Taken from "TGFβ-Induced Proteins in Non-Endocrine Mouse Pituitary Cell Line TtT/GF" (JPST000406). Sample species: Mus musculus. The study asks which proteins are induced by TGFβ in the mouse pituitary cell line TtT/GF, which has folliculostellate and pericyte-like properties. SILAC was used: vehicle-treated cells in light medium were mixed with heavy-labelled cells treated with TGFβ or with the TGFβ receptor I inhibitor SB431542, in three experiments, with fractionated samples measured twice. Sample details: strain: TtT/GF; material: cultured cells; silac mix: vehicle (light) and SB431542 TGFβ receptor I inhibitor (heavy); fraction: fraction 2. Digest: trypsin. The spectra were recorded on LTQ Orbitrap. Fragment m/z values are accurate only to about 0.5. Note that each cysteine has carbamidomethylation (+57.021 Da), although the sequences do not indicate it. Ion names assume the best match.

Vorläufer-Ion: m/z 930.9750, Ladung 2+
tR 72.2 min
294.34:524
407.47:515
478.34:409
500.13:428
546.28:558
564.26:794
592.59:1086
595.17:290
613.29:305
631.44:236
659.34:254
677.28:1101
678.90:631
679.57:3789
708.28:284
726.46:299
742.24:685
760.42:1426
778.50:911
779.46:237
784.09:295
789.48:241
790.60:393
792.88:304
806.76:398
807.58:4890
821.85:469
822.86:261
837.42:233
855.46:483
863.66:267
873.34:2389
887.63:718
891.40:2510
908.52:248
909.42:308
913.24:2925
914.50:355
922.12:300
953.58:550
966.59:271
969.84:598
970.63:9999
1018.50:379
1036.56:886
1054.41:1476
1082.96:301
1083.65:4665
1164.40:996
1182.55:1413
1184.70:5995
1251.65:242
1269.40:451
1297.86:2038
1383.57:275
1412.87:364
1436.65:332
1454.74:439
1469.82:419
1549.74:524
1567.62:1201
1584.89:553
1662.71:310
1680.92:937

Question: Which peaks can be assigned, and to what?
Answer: {"y2 +LR[Label:13C(6)]": 294.34, "y3 +I": 407.47, "y4 +A": 478.34, "y5 +N": 592.59, "y6 +S": 679.57, "y7 +Q": 807.58, "y8 +Y": 970.63, "y9 +L": 1083.65, "y10 +T": 1184.70, "y11 +L": 1297.86, "y12 +D": 1412.87, "y13 +G": 1469.82, "y14 +D": 1584.89, "b5": 564.26, "b6 +L": 677.28, "b7 +T": 778.50, "b8 +L": 891.40, "b9 +Y": 1054.41, "b10 +Q": 1182.55, "b12 +SN": 1383.57, "b13 +A": 1454.74, "b14 +I": 1567.62, "b15 +L": 1680.92, "y7-H2O": 789.48, "y7-NH3": 790.60, "y8-NH3": 953.58, "b5-H2O": 546.28, "b6-H2O": 659.34, "b7-H2O": 760.42, "b8-H2O": 873.34, "b9-H2O": 1036.56, "b11-H2O": 1251.65, "b13-H2O": 1436.65, "b14-H2O": 1549.74, "precursor-H2O 2+": 922.12, "b7 13C": 779.46}

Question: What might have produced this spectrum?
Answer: FEDGDLTLYQSNAILR[Label:13C(6)]
Reliability: 99%

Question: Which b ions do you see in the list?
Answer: b5, b6, b7, b8, b9, b10, b12, b13, b14 and b15.

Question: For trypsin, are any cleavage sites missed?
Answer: It has none.